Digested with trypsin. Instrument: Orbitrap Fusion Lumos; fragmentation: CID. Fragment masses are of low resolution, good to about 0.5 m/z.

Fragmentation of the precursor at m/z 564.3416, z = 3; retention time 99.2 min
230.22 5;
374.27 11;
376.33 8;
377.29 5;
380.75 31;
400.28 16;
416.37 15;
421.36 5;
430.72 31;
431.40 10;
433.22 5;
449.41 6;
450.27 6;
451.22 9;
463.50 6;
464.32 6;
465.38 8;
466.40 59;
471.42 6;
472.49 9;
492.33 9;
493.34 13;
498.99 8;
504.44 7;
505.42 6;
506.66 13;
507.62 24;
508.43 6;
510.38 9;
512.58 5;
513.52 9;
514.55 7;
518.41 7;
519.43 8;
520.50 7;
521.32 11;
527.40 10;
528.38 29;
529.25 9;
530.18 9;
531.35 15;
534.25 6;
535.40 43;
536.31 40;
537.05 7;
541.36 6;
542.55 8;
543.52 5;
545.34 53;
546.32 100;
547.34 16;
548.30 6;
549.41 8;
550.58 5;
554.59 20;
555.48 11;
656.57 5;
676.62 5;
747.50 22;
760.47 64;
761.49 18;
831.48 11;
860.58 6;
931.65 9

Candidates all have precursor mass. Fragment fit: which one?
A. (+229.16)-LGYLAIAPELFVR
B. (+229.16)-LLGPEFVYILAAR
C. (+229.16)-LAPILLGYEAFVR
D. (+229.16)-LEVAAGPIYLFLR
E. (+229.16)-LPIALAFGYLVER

A: (+229.16)-LGYLAIAPELFVR. Matched b and y fragment ions: 13 for A, 4 for B, 3 for C, 2 for D and 1 for E.

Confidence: confident, 99%
Assigned peaks:
m/z 380.75: y6^2
m/z 400.28: b2
m/z 416.37: y7^2
m/z 421.36: y3
m/z 430.72: b6^2
m/z 466.40: b7^2
m/z 534.25: y4
m/z 535.40: a3
m/z 545.34: b3-18
m/z 676.62: b4
m/z 747.50: b5
m/z 760.47: y6
m/z 761.49: y6+i
m/z 831.48: y7
m/z 860.58: b6
m/z 931.65: b7